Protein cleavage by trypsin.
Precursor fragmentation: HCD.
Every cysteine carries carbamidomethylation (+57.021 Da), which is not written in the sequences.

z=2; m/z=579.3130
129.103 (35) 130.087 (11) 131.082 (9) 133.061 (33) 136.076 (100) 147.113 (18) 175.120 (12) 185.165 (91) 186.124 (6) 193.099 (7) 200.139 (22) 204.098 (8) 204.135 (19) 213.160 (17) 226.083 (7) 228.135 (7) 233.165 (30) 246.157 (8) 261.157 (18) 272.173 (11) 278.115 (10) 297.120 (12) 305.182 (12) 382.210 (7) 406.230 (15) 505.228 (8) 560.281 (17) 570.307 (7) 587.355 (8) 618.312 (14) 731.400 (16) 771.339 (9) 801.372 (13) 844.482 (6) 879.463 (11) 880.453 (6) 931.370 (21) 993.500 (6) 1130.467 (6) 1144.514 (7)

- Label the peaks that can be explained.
  129.103	y1-18
130.087	y1-17
147.113	y1
226.083	b2-17
261.157	y2
297.120	b3-17
505.228	y4
570.307	prec-18^2
618.312	y5
731.400	y6
844.482	y7
879.463	b8-18
880.453	b8-17
993.500	b9-18

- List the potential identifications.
  QNALIIEDNK
P(correct): 99%

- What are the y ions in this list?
  y1, y2, y4, y5, y6 and y7.

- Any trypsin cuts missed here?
  Zero missed sites.

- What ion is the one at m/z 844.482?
  m/z 844.482 is y7: the last 7 residues (LIIEDNK), charge 1+.

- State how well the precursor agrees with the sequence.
  The theoretical m/z is 579.3117, which gives an error of +2.3 ppm.